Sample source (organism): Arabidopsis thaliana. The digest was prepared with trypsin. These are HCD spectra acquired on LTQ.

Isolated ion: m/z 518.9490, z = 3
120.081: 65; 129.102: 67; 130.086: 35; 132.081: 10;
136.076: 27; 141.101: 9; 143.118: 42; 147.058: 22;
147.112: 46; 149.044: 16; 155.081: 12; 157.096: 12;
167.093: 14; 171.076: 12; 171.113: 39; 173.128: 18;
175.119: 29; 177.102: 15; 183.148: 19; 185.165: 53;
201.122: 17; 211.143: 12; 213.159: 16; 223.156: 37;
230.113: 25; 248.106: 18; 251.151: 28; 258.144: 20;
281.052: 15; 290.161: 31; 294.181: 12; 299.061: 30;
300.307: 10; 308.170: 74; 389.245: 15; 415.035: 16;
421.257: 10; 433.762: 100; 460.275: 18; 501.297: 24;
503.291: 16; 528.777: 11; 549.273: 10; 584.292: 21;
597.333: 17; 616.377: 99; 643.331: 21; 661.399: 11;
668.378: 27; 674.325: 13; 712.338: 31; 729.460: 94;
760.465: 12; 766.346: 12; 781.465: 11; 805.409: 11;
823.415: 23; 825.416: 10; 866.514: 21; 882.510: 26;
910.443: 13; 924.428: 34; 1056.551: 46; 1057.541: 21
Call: LGVTQC[Propionamide]TIAHALEK (prob. 90%)
Modifications: propionamide on C6; Molecular formula: C67H115N19O21S; Share of listed intensity explained: 29%; Bond coverage: 10 of 13; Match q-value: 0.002; Neutral mass: 1553.825 Da; Residues the ladder does not order: L1-G2, T4-Q5, L12-E13
Labelled peaks:
m/z 147.11: y1
m/z 389.25: y3
m/z 460.28: y4
m/z 597.33: y5
m/z 668.38: y6
m/z 781.47: y7
m/z 882.51: y8
m/z 1056.55: y9
m/z 528.78: y9^2
m/z 643.33: y11^2
m/z 171.11: b2
m/z 129.10: y1-H2O
m/z 130.09: y1-NH3
m/z 258.14: y2-H2O
m/z 290.16: y5-H2O^2
m/z 584.29: y10-NH3^2
m/z 143.12: a2